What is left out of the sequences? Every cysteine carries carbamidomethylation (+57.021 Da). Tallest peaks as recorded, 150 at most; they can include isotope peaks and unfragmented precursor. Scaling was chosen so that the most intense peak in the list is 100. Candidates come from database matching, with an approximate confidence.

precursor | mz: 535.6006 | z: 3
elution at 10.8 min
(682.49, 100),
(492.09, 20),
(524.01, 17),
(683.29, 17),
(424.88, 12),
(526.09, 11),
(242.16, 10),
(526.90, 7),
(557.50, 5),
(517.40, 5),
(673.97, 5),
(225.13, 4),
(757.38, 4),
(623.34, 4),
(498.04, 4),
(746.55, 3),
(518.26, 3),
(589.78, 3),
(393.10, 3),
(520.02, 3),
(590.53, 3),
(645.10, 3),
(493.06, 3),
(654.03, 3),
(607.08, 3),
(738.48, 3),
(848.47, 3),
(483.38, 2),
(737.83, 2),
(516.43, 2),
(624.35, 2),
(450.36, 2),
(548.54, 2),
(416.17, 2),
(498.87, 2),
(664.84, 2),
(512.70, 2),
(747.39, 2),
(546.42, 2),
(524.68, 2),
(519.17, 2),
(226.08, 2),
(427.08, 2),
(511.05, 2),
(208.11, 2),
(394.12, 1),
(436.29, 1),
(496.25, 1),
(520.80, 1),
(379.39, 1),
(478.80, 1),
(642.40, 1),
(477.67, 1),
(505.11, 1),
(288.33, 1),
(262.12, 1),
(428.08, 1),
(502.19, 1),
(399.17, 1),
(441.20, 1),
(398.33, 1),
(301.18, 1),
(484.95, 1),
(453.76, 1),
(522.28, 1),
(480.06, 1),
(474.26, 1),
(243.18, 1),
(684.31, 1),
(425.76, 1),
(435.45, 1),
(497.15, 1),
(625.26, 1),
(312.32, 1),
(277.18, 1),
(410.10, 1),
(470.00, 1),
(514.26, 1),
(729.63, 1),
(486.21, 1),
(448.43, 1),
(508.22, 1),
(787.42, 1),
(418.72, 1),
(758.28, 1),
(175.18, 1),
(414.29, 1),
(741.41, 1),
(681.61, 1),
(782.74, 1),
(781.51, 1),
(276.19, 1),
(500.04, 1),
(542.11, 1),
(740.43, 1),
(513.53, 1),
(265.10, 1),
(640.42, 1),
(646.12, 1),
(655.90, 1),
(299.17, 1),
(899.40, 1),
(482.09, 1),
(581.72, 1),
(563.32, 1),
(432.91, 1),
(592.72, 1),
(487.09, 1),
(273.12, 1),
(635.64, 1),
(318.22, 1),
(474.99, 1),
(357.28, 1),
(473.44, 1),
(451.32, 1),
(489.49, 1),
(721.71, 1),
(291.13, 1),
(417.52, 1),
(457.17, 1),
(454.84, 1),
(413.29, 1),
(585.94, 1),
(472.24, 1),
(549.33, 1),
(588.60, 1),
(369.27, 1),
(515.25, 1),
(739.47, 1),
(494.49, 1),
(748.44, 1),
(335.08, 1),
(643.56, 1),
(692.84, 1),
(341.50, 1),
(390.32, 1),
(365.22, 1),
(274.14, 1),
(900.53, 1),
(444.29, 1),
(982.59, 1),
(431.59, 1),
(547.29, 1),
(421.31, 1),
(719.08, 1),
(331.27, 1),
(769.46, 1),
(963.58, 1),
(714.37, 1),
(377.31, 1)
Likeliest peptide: IQGQSKDPQMVMSR (prob. 99%)
Mass error: -0.7 ppm
Matched intensity: 43%
Backbone bonds with an ion: 8 of 13
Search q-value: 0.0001
Observed mass: 1603.780 Da
Stretches of unproven order: S5-D7, P8-Q9, M12-R14
Fragment assignments: b(2)-NH3 225.13 | b(2) 242.16 | y(3) 393.10 | y(7)++ 424.88 | b(10)++ 557.50 | y(10)++ 589.78 | b(11)++ 607.08 | y(5) 623.34 | y(11)++ 654.03 | y(12)++ 682.49 | y(13)++ 746.55 | b(7) 757.38 | b(7) M+1 758.28 | y(7) 848.47

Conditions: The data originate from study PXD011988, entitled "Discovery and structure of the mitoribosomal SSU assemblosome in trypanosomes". The specimen is from Trypanosoma brucei brucei TREU927. Recorded for this sample: strain: TREU927; material: affinity-purified mitoribosomal small subunit assembly intermediate. Proteolysis: trypsin. Instrument of acquisition: LTQ Orbitrap Elite. Fragment m/z values are accurate only to about 0.5.